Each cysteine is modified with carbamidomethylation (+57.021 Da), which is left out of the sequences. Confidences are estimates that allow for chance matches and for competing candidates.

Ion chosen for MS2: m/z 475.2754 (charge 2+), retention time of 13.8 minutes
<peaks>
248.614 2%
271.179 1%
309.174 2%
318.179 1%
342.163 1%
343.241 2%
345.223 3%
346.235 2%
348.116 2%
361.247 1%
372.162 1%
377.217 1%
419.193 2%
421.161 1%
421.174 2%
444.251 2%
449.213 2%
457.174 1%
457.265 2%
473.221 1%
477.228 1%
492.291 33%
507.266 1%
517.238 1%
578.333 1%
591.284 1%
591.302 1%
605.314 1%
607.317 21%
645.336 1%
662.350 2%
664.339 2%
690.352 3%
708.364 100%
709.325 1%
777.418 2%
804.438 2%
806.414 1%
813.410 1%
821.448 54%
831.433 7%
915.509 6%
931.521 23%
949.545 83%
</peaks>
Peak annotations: y3 +GIR = 345.223, y4 +F = 492.291, y5 +D = 607.317, y6 +T = 708.364, y7 +L = 821.448, b6 = 662.350, y6-H2O = 690.352, p = 949.545, int. FGI = 318.179
First choice: KLTDFGIR
Confidence: near certain, 99%
Alternatives: nothing close
Formula: C43H72N12O12; Theoretical neutral mass: 948.5393 Da; Explained intensity: 78%; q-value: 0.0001; Protein match: Glycosyl transferase family 51 (Amuc_2122, B2UPQ3); Organism: Akkermansia muciniphila

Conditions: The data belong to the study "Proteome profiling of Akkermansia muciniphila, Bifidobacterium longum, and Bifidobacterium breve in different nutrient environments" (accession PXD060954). Sampled organism(s): Akkermansia muciniphila ATCC BAA-835. Cell pellets lysed in 8 M urea, reduced, FASP alkylation and trypsin digestion, C18 ZipTip desalting; nanoElute C18 (25 cm Aurora) separation on a timsTOF Pro in positive DDA-PASEF mode; spectral counting (NSAF) quantification. Recorded for this sample: strain: ATCC BAA-835; treatment: monoculture; medium: BHI base medium; material: cell pellet; time: 24 h. Peptides were generated by digestion with trypsin. The mass spectrometer used for acquisition was timsTOF Pro.